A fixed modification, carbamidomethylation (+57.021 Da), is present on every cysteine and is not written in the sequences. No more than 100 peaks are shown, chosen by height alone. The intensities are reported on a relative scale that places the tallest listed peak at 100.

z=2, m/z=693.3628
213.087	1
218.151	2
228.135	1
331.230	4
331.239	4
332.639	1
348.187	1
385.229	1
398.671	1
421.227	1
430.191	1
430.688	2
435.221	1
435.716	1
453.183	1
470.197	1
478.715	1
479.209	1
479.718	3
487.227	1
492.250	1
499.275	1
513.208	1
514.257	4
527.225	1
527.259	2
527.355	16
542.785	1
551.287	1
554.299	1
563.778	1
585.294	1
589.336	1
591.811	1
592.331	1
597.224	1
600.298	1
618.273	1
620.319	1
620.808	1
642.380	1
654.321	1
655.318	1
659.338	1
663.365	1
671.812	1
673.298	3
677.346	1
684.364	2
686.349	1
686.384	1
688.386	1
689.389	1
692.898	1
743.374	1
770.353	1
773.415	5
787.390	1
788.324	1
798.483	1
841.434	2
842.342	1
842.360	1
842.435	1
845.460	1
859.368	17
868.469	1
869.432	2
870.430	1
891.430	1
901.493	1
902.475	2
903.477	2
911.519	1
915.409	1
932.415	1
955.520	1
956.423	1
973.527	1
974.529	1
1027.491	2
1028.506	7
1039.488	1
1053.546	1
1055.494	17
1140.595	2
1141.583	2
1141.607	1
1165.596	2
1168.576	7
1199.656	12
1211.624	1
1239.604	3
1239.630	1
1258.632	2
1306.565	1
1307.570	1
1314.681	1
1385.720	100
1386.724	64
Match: ADWTNRDPVIAK
P(correct): 98%
Elemental formula: C61H96N18O19 | Precursor mass error: +0.8 ppm | Intensity explained: 72% | Cleavages seen: 9 of 11 | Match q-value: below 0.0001 | Protein match: Thiol:disulfide interchange protein DsbD (CCNA_00217, A0A0H3C693) | Residues: 661-672 | Species: Caulobacter vibrioides | Order not fixed by the main ion series: W3-N5
What each peak is: {"218.151": "y2", "331.230": "y3", "430.191": "b7^2", "470.197": "b8-NH3^2", "478.715": "b8^2", "487.227": "internal TNRD", "527.355": "y5", "591.811": "y10-NH3^2", "642.380": "y6", "684.364": "precursor-H2O^2", "798.483": "y7", "842.342": "b7-NH3", "859.368": "b7", "956.423": "b8", "1027.491": "a9", "1055.494": "b9", "1168.576": "b10", "1199.656": "y10", "1211.624": "a11", "1239.604": "b11", "1314.681": "y11", "1385.720": "precursor", "1386.724": "precursor 13C"}

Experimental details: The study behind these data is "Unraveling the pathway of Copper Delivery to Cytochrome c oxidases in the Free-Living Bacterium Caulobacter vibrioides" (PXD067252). Sample origin: Caulobacter vibrioides NA1000. Experimental condition: strain: NA1000; material: whole cells. Proteolysis: trypsin. Instrument used: timsTOF Pro.